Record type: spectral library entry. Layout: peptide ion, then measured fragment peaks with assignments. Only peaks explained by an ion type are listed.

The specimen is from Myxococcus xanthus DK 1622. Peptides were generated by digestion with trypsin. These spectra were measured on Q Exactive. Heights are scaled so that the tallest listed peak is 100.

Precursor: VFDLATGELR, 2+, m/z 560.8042
84.045=6 [imm. E-H2O], 86.097=97 [imm. L/I],
102.055=7 [imm. E], 120.081=100 [imm. F],
157.134=7 [LA-CO internal], 158.092=4 [y1-NH3],
175.119=24 [y1], 185.128=9 [LA internal],
201.123=10 [DL-CO internal], 215.139=25 [EL-CO internal],
219.149=56 [a2], 229.118=4 [DL internal],
243.134=7 [EL internal], 247.144=19 [b2],
263.102=10 [FD internal], 288.203=15 [y2],
300.155=5 [DLA internal], 362.170=31 [b3],
376.185=5 [FDL internal], 474.267=11 [y4],
575.315=23 [y5], 628.340=4 [y6-H2O],
646.352=38 [y6], 759.436=22 [y7],
874.462=56 [y8], 1021.533=9 [y9]
Confidence in the match: very high

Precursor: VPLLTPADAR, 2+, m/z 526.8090
74.061=13 [imm. T], 86.097=71 [imm. L/I],
158.092=7 [y1-NH3], 169.134=30 [a2],
175.119=21 [y1], 197.128=48 [b2],
246.156=100 [y2], 284.123=3 [PAD internal],
310.212=19 [b3], 324.228=28 [PLL internal],
395.302=5 [a4], 423.297=6 [b4],
425.275=9 [PLLT internal], 477.276=22 [y9(2+)],
529.273=65 [y5], 630.321=54 [y6],
725.392=5 [y7-H2O], 743.405=69 [y7],
856.488=46 [y8]
Confidence in the match: very high

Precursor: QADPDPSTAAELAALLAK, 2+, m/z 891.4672
129.102=16 [y1-H2O], 130.086=6 [y1-NH3],
147.113=17 [y1], 157.097=6 [PS-CO internal],
167.082=6 [PS-H2O internal], 172.108=20 [a2],
182.092=14 [b2-H2O], 183.076=32 [b2-NH3],
185.092=29 [PS internal], 200.103=36 [b2],
200.139=12 [y2-H2O], 213.087=100 [DP internal],
218.150=25 [y2], 297.119=59 [b3-H2O],
298.102=32 [b3-NH3], 315.130=51 [b3],
328.114=35 [DPD internal], 331.234=22 [y3],
357.177=7 [PSTA internal], 395.156=9 [b4-NH3],
444.319=13 [y4], 509.200=39 [b5-H2O],
510.189=18 [b5-NH3], 515.356=16 [y5],
527.208=9 [b5], 557.258=6 [PSTAAE internal],
586.391=21 [y6], 628.367=37 [y13(2+)],
699.479=13 [y7], 734.406=15 [y15(2+)],
828.525=17 [y8], 882.459=25 [precursor-H2O(2+)],
899.558=29 [y9], 970.594=29 [y10],
1071.645=22 [y11], 1158.675=15 [y12],
1255.726=87 [y13], 1320.606=6 [b14-H2O],
1370.760=11 [y14], 1467.806=45 [y15],
1582.827=6 [y16], 1583.827=8 [y16+i]
Confidence in the match: very high